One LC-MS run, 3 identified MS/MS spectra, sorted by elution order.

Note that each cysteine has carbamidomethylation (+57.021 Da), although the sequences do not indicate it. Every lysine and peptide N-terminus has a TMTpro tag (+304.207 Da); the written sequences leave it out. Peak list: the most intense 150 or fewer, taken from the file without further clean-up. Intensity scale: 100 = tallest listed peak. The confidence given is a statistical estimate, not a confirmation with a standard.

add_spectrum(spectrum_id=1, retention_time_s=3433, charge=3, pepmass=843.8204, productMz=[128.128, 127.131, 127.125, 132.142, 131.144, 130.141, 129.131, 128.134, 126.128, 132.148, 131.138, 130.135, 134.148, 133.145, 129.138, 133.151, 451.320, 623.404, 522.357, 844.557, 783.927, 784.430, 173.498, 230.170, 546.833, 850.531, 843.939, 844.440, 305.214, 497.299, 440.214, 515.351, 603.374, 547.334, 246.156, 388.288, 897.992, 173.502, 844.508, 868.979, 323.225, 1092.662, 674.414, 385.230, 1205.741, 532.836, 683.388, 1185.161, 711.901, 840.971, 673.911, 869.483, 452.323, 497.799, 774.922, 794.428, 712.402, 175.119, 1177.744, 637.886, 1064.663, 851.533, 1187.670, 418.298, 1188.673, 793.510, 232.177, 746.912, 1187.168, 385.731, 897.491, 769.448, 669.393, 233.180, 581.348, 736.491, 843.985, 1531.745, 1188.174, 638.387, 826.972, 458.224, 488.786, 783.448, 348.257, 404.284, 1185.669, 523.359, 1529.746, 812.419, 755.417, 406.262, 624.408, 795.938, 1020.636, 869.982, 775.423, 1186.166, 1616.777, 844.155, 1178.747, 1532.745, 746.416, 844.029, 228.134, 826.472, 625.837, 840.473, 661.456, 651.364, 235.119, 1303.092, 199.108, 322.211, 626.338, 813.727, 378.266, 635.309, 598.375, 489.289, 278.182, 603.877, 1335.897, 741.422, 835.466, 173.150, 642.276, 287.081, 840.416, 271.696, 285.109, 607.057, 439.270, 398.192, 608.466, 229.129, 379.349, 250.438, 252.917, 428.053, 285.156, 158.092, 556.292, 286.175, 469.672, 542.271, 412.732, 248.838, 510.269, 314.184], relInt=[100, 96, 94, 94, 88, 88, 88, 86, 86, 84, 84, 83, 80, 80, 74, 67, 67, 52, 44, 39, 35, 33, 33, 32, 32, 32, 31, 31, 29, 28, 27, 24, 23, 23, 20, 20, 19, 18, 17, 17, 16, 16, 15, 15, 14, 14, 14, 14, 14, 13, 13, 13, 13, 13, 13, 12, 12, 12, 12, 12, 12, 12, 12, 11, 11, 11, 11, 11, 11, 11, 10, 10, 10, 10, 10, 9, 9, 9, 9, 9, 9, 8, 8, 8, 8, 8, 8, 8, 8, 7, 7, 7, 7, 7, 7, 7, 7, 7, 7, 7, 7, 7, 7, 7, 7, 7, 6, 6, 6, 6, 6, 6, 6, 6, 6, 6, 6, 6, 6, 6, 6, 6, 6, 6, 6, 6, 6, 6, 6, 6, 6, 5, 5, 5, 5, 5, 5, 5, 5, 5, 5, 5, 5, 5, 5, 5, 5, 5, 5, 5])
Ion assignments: 451.320 = y1+ +K, 522.357 = y2+ +A, 623.404 = y3+ +T, 736.491 = y4+ +L, 793.510 = y5+ +G, 850.531 = y6+ +G, 1020.636 = y8+ +GL, 598.375 = b2+ +HR, 497.299 = b6++, 1092.662 = b7+ +V, 546.833 = b7++, 1205.741 = b8+ +I, 603.374 = b8++, 683.388 = b9++ +C, 711.901 = b10++ +G, 755.417 = b11++ +S, 783.927 = b12++ +G, 840.473 = b13++ +L, 868.979 = b14++ +G, 897.491 = b15++ +G, 795.938 = y14-NH3++, 581.348 = b2-NH3+, 488.786 = b6-NH3++, 746.416 = b11-H2O++, 774.922 = b12-H2O++, 1064.663 = a7+, 1177.744 = a8+, 228.134 = int QV, 285.156 = int GLGG, 286.175 = int LTA, 305.214 = intact tag, 126.128 = tag reporter, 127.125 = tag reporter, 127.131 = tag reporter, 128.128 = tag reporter, 128.134 = tag reporter, 129.131 = tag reporter, 129.138 = tag reporter, 130.135 = tag reporter, 130.141 = tag reporter, 131.138 = tag reporter, 131.144 = tag reporter, 132.142 = tag reporter, 132.148 = tag reporter, 133.145 = tag reporter, 133.151 = tag reporter, 134.148 = tag reporter, 452.323 = y1+ isotope, 489.289 = b6-NH3++ isotope, 497.799 = b6++ isotope, 523.359 = y2+ isotope, 547.334 = b7++ isotope, 603.877 = b8++ isotope, 624.408 = y3+ isotope, 712.402 = b10++ isotope, 746.912 = b11-H2O++ isotope, 775.423 = b12-H2O++ isotope, 784.430 = b12++ isotope, 851.533 = y6+ isotope, 869.483 = b14++ isotope, 869.982 = b14++ 2nd isotope, 897.992 = b15++ isotope, 1178.747 = a8+ isotope
Best hit: HRPQVAVICGSGLGGLTAK
Confidence: 99%

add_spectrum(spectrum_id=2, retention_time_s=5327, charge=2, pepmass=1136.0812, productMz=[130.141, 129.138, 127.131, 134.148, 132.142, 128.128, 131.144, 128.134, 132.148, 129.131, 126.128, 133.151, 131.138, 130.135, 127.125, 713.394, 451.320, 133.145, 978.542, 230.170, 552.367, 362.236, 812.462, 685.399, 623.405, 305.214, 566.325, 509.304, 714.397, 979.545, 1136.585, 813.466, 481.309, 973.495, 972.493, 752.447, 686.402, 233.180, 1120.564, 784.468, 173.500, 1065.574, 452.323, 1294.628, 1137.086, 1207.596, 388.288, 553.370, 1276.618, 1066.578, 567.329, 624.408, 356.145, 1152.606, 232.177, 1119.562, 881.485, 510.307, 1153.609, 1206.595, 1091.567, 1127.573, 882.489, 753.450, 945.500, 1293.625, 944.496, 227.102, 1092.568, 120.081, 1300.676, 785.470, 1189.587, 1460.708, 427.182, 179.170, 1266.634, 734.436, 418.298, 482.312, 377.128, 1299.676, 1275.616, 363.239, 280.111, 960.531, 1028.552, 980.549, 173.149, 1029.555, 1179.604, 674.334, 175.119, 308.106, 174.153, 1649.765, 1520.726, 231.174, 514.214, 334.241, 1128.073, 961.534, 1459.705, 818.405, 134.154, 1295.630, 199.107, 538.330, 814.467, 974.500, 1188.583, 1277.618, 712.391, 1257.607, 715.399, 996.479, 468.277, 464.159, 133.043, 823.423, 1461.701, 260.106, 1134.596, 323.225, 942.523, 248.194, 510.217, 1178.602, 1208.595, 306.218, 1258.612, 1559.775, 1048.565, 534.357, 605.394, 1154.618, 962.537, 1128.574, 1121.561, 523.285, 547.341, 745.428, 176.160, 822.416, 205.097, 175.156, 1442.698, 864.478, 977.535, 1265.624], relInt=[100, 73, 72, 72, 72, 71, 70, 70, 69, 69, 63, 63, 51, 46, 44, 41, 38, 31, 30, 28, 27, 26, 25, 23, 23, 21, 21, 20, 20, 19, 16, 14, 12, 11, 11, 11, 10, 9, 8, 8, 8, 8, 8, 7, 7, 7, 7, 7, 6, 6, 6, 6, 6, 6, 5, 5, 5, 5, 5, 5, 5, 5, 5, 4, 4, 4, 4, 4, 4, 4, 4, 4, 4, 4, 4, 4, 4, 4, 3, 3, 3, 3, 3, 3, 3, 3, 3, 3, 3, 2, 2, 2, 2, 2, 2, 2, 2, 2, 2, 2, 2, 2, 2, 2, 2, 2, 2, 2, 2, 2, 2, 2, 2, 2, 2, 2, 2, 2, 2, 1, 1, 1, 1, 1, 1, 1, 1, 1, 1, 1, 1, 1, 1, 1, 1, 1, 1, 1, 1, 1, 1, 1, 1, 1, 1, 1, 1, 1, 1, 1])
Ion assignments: 451.320 = y1+ +K, 552.367 = y2+ +T, 623.405 = y3+ +A, 752.447 = y4+ +E, 881.485 = y5+ +E, 978.542 = y6+ +P, 1065.574 = y7+ +S, 1152.606 = y8+ +S, 1299.676 = y9+ +F, 1459.705 = y10+ +C, 362.236 = b1+ +G, 509.304 = b2+ +F, 566.325 = b3+ +G, 713.394 = b4+ +F, 812.462 = b5+ +V, 972.493 = b6+ +C, 1119.562 = b7+ +F, 1206.595 = b8+ +S, 1293.625 = b9+ +S, 534.357 = y2-H2O+, 605.394 = y3-H2O+, 734.436 = y4-H2O+, 960.531 = y6-H2O+, 1188.583 = b8-H2O+, 1275.616 = b9-H2O+, 334.241 = a1+, 481.309 = a2+, 538.330 = a3+, 685.399 = a4+, 784.468 = a5+, 944.496 = a6+, 1091.567 = a7+, 1178.602 = a8+, 1265.624 = a9+, 1127.573 = precursor-NH3++, 199.107 = int PE-CO, 205.097 = int FG, 227.102 = int PE, 260.106 = int VC, 280.111 = int CF-CO, 308.106 = int CF, 356.145 = int PEE, 427.182 = int PEEA, 120.081 = immonium F, 133.043 = immonium C(cam), 305.214 = intact tag, 126.128 = tag reporter, 127.125 = tag reporter, 127.131 = tag reporter, 128.128 = tag reporter, 128.134 = tag reporter, 129.131 = tag reporter, 129.138 = tag reporter, 130.135 = tag reporter, 130.141 = tag reporter, 131.138 = tag reporter, 131.144 = tag reporter, 132.142 = tag reporter, 132.148 = tag reporter, 133.145 = tag reporter, 133.151 = tag reporter, 134.148 = tag reporter, 134.154 = tag reporter, 306.218 = intact tag isotope, 363.239 = b1+ isotope, 452.323 = y1+ isotope, 482.312 = a2+ isotope, 510.307 = b2+ isotope, 553.370 = y2+ isotope, 567.329 = b3+ isotope, 624.408 = y3+ isotope, 686.402 = a4+ isotope, 714.397 = b4+ isotope, 715.399 = b4+ 2nd isotope, 753.450 = y4+ isotope, 785.470 = a5+ isotope, 813.466 = b5+ isotope, 814.467 = b5+ 2nd isotope, 882.489 = y5+ isotope, 945.500 = a6+ isotope, 961.534 = y6-H2O+ isotope, 962.537 = y6-H2O+ 2nd isotope, 973.495 = b6+ isotope, 974.500 = b6+ 2nd isotope, 979.545 = y6+ isotope, 980.549 = y6+ 2nd isotope, 1066.578 = y7+ isotope, 1092.568 = a7+ isotope, 1128.073 = precursor-NH3++ isotope, 1128.574 = precursor-NH3++ 2nd isotope, 1153.609 = y8+ isotope, 1154.618 = y8+ 2nd isotope, 1300.676 = y9+ isotope
Best hit: GFGFVCFSSPEEATK
Confidence: 99%

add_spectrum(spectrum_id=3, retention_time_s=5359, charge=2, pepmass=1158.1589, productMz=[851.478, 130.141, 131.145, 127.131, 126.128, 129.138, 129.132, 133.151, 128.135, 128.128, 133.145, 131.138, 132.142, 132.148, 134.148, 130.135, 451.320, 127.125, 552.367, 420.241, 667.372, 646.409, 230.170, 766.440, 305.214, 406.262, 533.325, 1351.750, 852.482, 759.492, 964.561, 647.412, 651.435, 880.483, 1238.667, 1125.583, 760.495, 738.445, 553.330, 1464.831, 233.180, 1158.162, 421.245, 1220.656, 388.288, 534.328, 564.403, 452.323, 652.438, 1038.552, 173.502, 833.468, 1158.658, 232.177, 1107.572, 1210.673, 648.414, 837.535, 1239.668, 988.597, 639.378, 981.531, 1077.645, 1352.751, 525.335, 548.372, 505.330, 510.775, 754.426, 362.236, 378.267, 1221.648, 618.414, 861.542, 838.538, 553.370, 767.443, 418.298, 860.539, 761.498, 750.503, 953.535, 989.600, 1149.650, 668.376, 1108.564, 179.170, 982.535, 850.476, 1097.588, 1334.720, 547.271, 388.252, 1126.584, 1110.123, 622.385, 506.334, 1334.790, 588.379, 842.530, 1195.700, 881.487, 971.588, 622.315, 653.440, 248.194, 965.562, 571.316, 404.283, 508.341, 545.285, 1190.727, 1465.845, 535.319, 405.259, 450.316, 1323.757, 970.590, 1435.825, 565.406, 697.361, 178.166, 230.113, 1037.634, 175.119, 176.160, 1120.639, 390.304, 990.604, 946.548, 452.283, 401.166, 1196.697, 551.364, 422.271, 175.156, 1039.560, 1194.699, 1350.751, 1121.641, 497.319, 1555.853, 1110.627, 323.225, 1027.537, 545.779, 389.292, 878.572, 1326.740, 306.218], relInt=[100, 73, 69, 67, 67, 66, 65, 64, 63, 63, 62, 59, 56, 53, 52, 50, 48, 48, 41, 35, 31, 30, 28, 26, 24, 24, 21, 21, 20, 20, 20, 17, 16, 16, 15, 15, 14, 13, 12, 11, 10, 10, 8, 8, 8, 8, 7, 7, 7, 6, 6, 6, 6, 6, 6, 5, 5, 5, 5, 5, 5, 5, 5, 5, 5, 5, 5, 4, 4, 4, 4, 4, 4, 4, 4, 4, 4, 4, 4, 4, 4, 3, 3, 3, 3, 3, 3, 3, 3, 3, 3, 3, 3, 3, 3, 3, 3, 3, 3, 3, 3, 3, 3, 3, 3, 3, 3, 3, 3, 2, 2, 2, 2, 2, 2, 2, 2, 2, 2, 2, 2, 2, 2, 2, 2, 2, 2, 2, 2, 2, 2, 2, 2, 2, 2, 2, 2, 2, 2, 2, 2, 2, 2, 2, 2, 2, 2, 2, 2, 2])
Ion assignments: 451.320 = y1+ +K, 552.367 = y2+ +T, 754.426 = y4+ +SD, 851.478 = y5+ +P, 964.561 = y6+ +L, 1077.645 = y7+ +L, 1190.727 = y8+ +L, 639.378 = y9++ +S, 1334.790 = y10+ +G, 1435.825 = y11+ +T, 406.262 = b1+ +T, 553.330 = b2+ +F, 667.372 = b3+ +N, 766.440 = b4+ +V, 880.483 = b5+ +N, 981.531 = b6+ +T, 1038.552 = b7+ +G, 1125.583 = b8+ +S, 1238.667 = b9+ +L, 1351.750 = b10+ +L, 1464.831 = b11+ +L, 833.468 = y5-H2O+, 946.548 = y6-H2O+, 535.319 = b2-H2O+, 1107.572 = b8-H2O+, 1220.656 = b9-H2O+, 1334.720 = b10-NH3+, 378.267 = a1+, 525.335 = a2+, 738.445 = a4+, 953.535 = a6+, 1097.588 = a8+, 1210.673 = a9+, 1323.757 = a10+, 1149.650 = precursor-NH3++, 1158.162 = precursor++, 401.166 = int PSDT, 305.214 = intact tag, 126.128 = tag reporter, 127.125 = tag reporter, 127.131 = tag reporter, 128.128 = tag reporter, 128.135 = tag reporter, 129.132 = tag reporter, 129.138 = tag reporter, 130.135 = tag reporter, 130.141 = tag reporter, 131.138 = tag reporter, 131.145 = tag reporter, 132.142 = tag reporter, 132.148 = tag reporter, 133.145 = tag reporter, 133.151 = tag reporter, 134.148 = tag reporter, 306.218 = intact tag isotope, 452.323 = y1+ isotope, 553.370 = y2+ isotope, 668.376 = b3+ isotope, 767.443 = b4+ isotope, 852.482 = y5+ isotope, 881.487 = b5+ isotope, 965.562 = y6+ isotope, 982.535 = b6+ isotope, 1039.560 = b7+ isotope, 1126.584 = b8+ isotope, 1158.658 = precursor++ isotope, 1239.668 = b9+ isotope, 1352.751 = b10+ isotope, 1465.845 = b11+ isotope
Best hit: TFNVNTGSLLLPSDTK
Confidence: 99%

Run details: The analysed material came from Rattus norvegicus. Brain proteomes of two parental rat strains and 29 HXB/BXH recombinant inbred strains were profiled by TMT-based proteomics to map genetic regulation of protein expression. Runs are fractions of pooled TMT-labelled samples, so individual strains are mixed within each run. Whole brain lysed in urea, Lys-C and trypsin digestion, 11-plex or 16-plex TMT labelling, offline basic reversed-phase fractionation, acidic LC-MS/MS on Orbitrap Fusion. Experimental condition: material: whole brain. The peptides come from proteins digested with trypsin. Run on Orbitrap Fusion, fragmented with HCD.